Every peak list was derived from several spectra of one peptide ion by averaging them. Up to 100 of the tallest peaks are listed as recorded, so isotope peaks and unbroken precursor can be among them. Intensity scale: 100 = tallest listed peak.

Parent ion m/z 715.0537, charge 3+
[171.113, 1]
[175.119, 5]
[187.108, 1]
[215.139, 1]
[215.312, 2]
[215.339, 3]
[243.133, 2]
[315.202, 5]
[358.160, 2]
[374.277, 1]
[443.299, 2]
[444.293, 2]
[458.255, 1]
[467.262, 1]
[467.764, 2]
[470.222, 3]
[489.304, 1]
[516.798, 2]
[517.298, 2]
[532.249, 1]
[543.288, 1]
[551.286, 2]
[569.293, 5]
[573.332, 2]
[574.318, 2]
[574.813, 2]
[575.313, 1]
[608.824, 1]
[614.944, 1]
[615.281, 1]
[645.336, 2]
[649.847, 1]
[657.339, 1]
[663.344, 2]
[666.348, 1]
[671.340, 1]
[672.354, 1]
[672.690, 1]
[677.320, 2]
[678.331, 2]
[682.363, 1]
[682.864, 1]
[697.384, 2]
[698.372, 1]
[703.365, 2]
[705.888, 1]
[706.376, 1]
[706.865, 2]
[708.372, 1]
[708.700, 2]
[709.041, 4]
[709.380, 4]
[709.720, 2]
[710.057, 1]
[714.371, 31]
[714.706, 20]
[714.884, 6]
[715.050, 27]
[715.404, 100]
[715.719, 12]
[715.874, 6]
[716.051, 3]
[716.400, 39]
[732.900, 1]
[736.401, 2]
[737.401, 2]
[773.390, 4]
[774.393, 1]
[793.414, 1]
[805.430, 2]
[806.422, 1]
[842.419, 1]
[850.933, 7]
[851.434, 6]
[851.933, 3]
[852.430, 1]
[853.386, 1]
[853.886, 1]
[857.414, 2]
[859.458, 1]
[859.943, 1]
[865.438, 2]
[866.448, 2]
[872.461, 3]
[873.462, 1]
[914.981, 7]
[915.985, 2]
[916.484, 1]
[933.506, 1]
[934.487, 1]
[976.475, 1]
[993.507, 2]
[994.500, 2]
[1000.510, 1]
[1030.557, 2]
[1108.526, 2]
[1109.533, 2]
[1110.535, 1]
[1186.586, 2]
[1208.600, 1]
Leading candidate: RLTGDQTAALRDSLSDKPAK (90%)
Modified residues: none
Chemical formula: C89H155N29O32
Matched intensity: 18%
Cleavages seen: 6 of 19
Stretches of unproven order: R1-D5, T7-D12, S13-S15, P18-K20
Peak assignments:
| m/z | ion |
|---|---|
| 715.050 | precursor^3 |
| 850.933 | b16^2 |
| 914.981 | b17^2 |
| 851.434 | b16^2 13C |
| 315.202 | y3 |
| 709.380 | precursor-18^3 13C |
| 709.041 | precursor-18^3 |
| 851.933 | b16^2 13C2 |
| 443.299 | y4 |
| 709.720 | precursor-18^3 13C2 |
| 710.057 | precursor-18^3 13C3 |
| 543.288 | b5 |
| 842.419 | b16-17^2 |
| 649.847 | b12^2 |
| 671.340 | b6 |
| 793.414 | b15^2 |
| 852.430 | b16^2 13C3 |

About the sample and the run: The origin of the sample is Escherichia coli. Ions fragmented via HCD.